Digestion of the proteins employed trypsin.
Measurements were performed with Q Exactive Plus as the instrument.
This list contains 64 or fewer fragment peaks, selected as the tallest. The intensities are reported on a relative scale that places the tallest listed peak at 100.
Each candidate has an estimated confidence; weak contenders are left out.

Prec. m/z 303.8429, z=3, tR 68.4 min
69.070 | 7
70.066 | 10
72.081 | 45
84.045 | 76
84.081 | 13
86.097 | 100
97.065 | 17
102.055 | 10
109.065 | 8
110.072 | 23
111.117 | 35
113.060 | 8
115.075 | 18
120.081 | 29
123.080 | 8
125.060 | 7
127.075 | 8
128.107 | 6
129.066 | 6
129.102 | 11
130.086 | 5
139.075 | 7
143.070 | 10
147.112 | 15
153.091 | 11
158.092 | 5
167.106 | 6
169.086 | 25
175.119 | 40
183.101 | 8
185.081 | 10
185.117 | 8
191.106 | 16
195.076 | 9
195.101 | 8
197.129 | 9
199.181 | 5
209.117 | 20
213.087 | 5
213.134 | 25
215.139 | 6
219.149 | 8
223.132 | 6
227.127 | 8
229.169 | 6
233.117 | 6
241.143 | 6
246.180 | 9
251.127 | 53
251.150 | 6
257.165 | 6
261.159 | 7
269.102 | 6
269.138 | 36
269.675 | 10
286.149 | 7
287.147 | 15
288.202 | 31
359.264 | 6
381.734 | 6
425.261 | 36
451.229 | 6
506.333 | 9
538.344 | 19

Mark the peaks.
175.12 y1, 288.20 y2, 425.26 y3, 213.13 y3(2+), 538.34 y4, 269.68 y4(2+), 158.09 y1-NH3, 381.73 y6-H2O(2+), 102.06 a1, 84.05 imm(E-H2O), 86.10 imm(L/I), 110.07 imm(H)

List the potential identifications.
EEILHLR (confident)

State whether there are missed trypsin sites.
Missed cleavages: none.

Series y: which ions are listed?
y1, y2, y3 and y4.